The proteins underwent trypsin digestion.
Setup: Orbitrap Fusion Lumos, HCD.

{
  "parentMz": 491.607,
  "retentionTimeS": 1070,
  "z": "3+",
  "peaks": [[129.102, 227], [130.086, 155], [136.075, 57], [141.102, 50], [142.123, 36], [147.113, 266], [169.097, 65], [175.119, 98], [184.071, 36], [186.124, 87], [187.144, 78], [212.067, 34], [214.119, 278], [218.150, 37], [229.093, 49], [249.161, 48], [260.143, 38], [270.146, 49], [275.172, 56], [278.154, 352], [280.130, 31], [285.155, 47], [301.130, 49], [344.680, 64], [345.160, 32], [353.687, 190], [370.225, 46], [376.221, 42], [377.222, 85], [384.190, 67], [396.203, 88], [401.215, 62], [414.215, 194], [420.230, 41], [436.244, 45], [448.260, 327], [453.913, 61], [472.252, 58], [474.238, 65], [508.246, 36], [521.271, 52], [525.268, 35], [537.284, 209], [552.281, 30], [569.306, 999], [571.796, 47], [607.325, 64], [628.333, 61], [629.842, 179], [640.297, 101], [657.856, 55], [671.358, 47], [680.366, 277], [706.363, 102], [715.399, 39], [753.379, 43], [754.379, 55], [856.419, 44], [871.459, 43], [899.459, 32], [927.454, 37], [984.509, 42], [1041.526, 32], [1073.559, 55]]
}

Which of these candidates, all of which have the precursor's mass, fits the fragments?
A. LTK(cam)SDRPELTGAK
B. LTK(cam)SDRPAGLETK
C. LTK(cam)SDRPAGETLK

Selected: A, LTK(cam)SDRPELTGAK. Looking at matched b and y ions, we get 11 for A, 6 for B and 6 for C.

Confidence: 90%
Matched peaks: {"129.10": "y1-H2O", "130.09": "y1-NH3", "147.11": "y1", "187.14": "a2", "218.15": "y2", "275.17": "y3", "376.22": "y4", "420.23": "y11^3", "453.91": "y12^3", "537.28": "y10^2", "628.33": "b11^2", "629.84": "y11^2", "671.36": "y12-H2O^2", "680.37": "y12^2", "715.40": "y7", "984.51": "b8", "1073.56": "y10"}